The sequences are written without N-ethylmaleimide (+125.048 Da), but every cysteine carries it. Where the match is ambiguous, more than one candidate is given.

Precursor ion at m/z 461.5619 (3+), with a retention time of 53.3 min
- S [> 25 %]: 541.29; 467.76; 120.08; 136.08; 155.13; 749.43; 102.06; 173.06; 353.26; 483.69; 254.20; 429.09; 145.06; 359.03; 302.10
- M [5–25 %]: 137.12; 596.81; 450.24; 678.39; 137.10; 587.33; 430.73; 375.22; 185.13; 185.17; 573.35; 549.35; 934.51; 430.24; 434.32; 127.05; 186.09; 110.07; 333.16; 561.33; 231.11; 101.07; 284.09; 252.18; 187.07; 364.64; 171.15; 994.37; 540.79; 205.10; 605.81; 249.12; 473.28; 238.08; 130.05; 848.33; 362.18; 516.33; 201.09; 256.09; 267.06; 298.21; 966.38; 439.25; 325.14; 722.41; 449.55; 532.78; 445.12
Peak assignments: 185.13 = y(1) +R(+10.01); 298.21 = y(2) +L; 434.32 = y(3) +K(+8.01); 549.35 = y(4) +D; 678.39 = y(5) +E; 749.43 = y(6) +A; 375.22 = y(6)^2+; 439.25 = y(7)^2+ +Q; 934.51 = y(8) +G; 467.76 = y(8)^2+; 541.29 = y(9)^2+ +F; 605.81 = y(10)^2+ +E; 173.06 = b(2) +DG; 302.10 = b(3) +E; 430.24 = y(7)-18^2+; 430.73 = y(7)-17^2+; 532.78 = y(9)-17^2+; 596.81 = y(10)-18^2+; 284.09 = b(3)-18; 145.06 = a(2); 186.09 = int. GQ; 187.07 = int. GE; 201.09 = int. AE; 205.10 = int. FG; 333.16 = int. FGQ; 101.07 = imm. Q; 102.06 = imm. E; 120.08 = imm. F
Suggested sequence: DGEFGQAEDK(+8.01)LR(+10.01) 0.99
Mods: a heavy SILAC label on K10 and a heavy SILAC label on R12; Molecular formula: C45[13C]12H89N11[15N]6O22; Precursor error: +3.3 ppm; Bonds covered: 10 of 11; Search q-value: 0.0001; Organism: Drosophila melanogaster; Precursor neutral mass: 1381.664 Da; Stretches of unproven order: D1-G2

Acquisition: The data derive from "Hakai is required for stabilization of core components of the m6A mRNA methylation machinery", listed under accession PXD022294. Species: Drosophila melanogaster. Recorded for this sample: strain: S2R+; material: cells; silac mix: Hakai knockdown (heavy) vs lacZ control knockdown (light), forward. The protease used was trypsin. Mass spectrometer Q Exactive Plus, fragmentation HCD.